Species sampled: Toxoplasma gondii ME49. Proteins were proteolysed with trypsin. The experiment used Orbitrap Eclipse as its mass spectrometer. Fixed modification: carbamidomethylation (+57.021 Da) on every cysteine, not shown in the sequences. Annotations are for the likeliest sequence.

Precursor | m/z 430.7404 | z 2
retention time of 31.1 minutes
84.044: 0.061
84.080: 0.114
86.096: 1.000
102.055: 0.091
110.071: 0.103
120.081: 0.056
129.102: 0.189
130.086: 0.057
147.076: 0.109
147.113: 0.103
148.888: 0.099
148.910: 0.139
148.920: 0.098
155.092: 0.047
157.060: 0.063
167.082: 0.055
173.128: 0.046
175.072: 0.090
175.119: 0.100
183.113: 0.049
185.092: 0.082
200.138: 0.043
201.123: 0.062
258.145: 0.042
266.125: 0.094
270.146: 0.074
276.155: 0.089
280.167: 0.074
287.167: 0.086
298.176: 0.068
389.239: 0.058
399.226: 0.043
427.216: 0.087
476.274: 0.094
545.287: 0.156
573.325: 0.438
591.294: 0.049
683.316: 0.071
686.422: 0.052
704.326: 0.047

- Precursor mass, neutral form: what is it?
  859.466 Da, which is the difference m/z − 1.00728 multiplied by 2.

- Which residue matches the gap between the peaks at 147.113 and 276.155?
  The gap equals 129.042 and corresponds to glutamate (E), which has a residue mass of 129.043.

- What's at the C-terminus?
  Lysine [K].

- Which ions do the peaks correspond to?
  147.113: y1
276.155: y2
389.239: y3
476.274: y4
573.325: y5
287.167: y5²⁺
175.072: b2
129.102: y1-H2O
130.086: y1-NH3
258.145: y2-H2O
157.060: b2-H2O
270.146: b3-H2O
147.076: a2
167.082: int(PS-H2O)
173.128: int(SL-CO)
183.113: int(SL-H2O)
185.092: int(PS)
201.123: int(SL)
280.167: int(SLP-H2O)
298.176: int(SLP)
427.216: int(PSLE)
84.044: imm E-H2O
84.080: imm K-NH3
86.096: imm L/I
102.055: imm E

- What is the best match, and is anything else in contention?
  - SSLPSLEK (prob. 99%)

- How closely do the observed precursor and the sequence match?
  theoretical_mz=430.7398; error=+1.3 ppm.